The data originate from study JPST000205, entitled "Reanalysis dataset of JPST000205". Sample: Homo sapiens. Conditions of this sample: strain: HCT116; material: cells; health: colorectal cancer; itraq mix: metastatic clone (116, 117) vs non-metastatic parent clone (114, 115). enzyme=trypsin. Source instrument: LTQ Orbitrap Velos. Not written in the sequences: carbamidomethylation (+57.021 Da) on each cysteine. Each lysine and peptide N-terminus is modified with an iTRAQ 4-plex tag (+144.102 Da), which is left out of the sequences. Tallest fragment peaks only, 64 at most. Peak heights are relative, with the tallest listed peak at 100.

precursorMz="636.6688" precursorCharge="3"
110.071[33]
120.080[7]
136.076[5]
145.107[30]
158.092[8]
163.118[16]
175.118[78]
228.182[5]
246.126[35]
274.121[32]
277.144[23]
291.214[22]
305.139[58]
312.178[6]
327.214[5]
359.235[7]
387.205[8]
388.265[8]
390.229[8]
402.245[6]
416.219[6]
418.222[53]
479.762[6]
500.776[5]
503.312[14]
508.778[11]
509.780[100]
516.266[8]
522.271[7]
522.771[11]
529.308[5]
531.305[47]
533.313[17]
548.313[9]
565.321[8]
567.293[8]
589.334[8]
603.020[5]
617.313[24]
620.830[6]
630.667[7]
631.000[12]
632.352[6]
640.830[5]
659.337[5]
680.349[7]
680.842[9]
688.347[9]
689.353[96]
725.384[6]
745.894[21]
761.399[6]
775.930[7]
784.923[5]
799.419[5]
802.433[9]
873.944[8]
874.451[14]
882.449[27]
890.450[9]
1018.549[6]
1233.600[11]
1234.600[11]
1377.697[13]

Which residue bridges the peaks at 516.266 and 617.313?
The distance between the peaks is 101.047, which fits the residue mass of threonine (T), 101.048.

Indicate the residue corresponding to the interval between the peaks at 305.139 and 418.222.
The peaks are 113.083 apart, matching leucine or isoleucine (L/I) with residue mass 113.084.

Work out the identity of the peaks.
y1 +R at 175.118, y2 +H at 312.178, y4 +GF at 516.266, y5 +T at 617.313, y7 +KE at 1018.549, y7(2+) at 509.780, y8(2+) +D at 567.293, y9(2+) +F at 640.830, y10 +P at 1377.697, y10(2+) at 689.353, y11(2+) +L at 745.894, y12(2+) +I at 802.433, b1 +C at 305.139, b2 +I at 418.222, b3 +L at 531.305, b6 +PFD at 890.450, b10(2+) at 725.384, y1-NH3 at 158.092, y7-H2O(2+) at 500.776, y10-H2O(2+) at 680.349, y10-NH3(2+) at 680.842, a1 at 277.144, a2 at 390.229, a3 at 503.312, p-H2O(3+) at 630.667, p-NH3(3+) at 631.000, internal KE at 402.245, internal PFDK at 632.352, internal PFDKE at 761.399, Imm-H at 110.071, Imm-F at 120.080, whole tag at 145.107

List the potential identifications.
CILPFDKETGFHR (0.99)